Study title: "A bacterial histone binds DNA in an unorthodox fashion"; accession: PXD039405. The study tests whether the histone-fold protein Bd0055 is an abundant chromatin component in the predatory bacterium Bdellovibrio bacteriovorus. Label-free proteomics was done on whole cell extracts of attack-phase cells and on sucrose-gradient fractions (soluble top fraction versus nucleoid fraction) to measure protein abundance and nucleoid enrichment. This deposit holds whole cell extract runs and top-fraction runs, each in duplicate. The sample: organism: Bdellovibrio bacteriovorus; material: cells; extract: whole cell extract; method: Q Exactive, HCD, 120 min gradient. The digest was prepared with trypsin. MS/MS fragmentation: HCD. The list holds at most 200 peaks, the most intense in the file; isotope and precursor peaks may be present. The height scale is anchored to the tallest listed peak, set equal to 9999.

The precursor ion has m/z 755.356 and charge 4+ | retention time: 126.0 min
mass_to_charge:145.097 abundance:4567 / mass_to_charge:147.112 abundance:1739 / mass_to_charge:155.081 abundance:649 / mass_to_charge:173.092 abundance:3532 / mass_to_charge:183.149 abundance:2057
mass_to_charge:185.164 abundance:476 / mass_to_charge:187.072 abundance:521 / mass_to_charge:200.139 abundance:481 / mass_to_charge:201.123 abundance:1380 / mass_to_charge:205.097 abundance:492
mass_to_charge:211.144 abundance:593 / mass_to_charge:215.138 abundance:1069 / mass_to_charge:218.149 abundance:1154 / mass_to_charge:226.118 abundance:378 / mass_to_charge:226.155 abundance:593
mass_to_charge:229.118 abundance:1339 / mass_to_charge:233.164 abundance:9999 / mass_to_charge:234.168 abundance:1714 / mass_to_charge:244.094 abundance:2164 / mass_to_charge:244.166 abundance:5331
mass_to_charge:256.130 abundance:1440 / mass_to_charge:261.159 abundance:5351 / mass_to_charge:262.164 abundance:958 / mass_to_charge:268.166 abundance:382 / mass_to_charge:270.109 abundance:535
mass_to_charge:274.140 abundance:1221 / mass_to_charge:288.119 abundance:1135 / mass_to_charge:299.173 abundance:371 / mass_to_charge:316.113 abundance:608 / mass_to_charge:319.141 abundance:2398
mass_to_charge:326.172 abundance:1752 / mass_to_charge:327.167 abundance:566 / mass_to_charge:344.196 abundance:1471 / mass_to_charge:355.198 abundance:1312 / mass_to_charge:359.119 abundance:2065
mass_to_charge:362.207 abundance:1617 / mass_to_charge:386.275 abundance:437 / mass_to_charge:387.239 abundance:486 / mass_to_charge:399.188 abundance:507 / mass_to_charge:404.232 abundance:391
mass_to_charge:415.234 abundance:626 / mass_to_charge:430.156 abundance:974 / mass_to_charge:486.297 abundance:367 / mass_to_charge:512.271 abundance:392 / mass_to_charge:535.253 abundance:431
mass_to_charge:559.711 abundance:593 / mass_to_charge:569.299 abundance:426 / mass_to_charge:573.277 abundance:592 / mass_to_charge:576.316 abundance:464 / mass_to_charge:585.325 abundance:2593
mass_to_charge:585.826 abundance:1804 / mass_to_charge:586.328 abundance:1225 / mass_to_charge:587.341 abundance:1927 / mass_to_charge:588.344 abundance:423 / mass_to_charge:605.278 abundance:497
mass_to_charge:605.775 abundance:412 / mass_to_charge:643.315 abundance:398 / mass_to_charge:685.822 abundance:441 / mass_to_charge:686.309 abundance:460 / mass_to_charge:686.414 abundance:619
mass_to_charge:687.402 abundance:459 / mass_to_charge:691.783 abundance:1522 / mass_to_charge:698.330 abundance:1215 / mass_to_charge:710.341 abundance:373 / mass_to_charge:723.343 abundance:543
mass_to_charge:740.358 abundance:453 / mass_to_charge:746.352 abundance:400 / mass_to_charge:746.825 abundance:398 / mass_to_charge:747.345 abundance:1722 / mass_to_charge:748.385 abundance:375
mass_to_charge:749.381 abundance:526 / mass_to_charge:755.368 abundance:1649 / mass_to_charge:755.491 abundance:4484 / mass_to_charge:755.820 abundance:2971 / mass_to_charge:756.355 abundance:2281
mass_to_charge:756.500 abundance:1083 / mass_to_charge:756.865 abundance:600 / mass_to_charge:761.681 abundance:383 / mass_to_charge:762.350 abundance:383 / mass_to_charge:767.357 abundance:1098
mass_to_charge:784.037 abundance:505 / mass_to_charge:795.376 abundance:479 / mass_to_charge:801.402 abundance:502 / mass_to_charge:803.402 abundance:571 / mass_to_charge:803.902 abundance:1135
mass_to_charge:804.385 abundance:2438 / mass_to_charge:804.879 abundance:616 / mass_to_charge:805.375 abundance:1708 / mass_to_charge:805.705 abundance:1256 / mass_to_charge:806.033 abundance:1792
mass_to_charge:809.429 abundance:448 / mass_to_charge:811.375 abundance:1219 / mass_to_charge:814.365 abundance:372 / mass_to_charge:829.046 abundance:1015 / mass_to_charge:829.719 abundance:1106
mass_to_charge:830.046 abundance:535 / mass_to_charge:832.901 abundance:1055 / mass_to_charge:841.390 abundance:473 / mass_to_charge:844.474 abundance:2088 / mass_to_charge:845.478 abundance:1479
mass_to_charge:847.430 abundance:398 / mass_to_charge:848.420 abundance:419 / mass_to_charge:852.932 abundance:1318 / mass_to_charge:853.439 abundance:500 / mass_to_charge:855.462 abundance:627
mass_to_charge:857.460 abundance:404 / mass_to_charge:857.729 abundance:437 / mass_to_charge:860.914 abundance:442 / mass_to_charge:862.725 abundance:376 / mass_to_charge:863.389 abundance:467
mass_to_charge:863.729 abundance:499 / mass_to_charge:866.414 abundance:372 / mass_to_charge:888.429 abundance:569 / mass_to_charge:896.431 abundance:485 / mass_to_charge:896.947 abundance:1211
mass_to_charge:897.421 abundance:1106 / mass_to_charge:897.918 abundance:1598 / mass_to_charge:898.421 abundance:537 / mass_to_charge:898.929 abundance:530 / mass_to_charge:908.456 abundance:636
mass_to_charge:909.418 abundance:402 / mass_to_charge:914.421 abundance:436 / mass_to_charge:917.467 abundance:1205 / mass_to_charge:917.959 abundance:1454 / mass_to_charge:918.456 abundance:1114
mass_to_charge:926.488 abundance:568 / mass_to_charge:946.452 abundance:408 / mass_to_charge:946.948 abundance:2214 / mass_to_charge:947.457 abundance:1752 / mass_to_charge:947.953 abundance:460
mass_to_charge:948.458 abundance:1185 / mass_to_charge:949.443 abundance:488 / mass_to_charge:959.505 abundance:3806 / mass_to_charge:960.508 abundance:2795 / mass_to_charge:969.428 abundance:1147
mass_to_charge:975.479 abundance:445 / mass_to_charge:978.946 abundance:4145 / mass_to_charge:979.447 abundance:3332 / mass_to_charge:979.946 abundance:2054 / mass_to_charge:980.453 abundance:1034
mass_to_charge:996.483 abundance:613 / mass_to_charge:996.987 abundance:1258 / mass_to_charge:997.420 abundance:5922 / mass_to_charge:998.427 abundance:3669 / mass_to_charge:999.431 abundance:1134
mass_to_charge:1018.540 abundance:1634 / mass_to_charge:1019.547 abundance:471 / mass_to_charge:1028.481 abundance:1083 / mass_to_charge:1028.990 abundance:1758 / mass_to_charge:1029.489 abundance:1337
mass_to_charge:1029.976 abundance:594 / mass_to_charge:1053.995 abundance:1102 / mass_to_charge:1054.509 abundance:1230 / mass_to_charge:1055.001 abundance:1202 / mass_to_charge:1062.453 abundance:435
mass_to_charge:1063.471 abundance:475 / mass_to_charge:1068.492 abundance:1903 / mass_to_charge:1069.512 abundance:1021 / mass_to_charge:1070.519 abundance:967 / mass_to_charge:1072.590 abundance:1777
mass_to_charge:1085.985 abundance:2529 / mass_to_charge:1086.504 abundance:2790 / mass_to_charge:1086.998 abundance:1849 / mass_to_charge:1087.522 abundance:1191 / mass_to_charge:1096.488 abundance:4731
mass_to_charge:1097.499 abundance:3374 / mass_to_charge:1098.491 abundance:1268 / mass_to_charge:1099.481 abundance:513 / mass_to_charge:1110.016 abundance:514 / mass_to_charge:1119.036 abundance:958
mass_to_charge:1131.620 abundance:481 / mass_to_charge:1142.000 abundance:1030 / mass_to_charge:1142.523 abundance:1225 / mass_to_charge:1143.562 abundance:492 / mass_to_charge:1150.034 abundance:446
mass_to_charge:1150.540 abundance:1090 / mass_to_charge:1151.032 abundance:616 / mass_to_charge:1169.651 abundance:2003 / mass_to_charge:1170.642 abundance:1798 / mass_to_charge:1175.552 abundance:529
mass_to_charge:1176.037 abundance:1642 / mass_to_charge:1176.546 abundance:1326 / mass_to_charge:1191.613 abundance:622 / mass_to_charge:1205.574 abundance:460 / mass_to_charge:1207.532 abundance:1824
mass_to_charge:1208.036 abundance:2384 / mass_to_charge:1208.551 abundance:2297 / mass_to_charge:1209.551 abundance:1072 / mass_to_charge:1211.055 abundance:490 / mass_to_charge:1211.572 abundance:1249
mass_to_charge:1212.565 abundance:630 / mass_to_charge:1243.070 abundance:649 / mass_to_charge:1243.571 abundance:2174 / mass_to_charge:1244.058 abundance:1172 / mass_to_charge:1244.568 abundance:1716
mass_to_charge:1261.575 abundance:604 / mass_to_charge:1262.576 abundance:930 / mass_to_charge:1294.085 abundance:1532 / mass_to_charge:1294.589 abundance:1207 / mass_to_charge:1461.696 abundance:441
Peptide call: FLTATADQDVYEALRDFGGHDMM(ox)SLAK
Confidence in the match: 55%
Close rivals: FLTATADQDVYEALRDFGGHDM(ox)MSLAK (45%)
Same sequence; the site is what is uncertain.
Taxon: Bdellovibrio bacteriovorus
Neutral mass: 3017.395 Da
What each peak is for the leading candidate:
y1 147.112
y2-18 200.139
y2-17 201.123
y2 218.149
a2 233.164
a2 isotope 234.168
internal TAT-18 256.130
b2 261.159
b2 isotope 262.164
internal TAD-18 270.109
internal TAT 274.140
internal TAD 288.119
b3-18 344.196
internal DQD 359.119
b3 362.207
b4-18 415.234
internal ADQD 430.156
y11-64^2 573.277
y11^2 605.278
y11^2 isotope 605.775
y21^3 805.375
y21^3 isotope 805.705
y21^3 2nd isotope 806.033
y7 811.375
y22^3 829.046
y15^2 832.901
b8 848.420
y23^3 862.725
y16-18^2 888.429
b16-18^2 896.431
y16^2 897.421
y16^2 isotope 897.918
y16^2 2nd isotope 898.421
y16^2 3rd isotope 898.929
y17-64^2 946.948
y17-64^2 isotope 947.457
y17-64^2 2nd isotope 947.953
y17^2 978.946
y17^2 isotope 979.447
y17^2 2nd isotope 979.946
y17^2 3rd isotope 980.453
y18-64^2 996.483
y18-64^2 isotope 996.987
y18^2 1028.481
y18^2 isotope 1028.990
y18^2 2nd isotope 1029.489
y19-64^2 1053.995
y10 1062.453
y19^2 1085.985
y20^2 1150.034
y20^2 isotope 1150.540
y20^2 2nd isotope 1151.032
y21^2 1207.532
y21^2 isotope 1208.036
y22-64^2 1211.055
y22^2 1243.070